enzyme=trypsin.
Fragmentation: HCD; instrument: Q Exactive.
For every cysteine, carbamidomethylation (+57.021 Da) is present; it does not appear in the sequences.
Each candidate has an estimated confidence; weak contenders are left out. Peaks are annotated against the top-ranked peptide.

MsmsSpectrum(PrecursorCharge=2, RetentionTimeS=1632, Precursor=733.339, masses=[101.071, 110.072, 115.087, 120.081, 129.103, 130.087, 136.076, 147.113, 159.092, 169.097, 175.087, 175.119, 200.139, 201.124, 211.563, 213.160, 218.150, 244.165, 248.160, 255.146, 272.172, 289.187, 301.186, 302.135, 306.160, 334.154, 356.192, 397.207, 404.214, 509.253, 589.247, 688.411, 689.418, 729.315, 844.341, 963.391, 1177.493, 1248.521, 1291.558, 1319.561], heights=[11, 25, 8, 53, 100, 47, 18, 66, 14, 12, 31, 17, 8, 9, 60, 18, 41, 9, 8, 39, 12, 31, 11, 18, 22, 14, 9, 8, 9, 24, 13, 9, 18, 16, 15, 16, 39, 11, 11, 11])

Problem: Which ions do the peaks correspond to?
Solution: 147.113: y1; 218.150: y2; 289.187: y3; 404.214: y4; 509.253: y10²⁺; 334.154: b2; 963.391: b8; 1177.493: b10; 589.247: b10²⁺; 1248.521: b11; 1319.561: b12; 129.103: y1-H2O; 130.087: y1-NH3; 200.139: y2-H2O; 201.124: y2-NH3; 306.160: a2; 120.081: imm(F); 159.092: imm(W)

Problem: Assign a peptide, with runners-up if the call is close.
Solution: FWDGRDGEVDAAK (99%)

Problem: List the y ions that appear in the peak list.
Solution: y1, y2, y3, y4 and y10.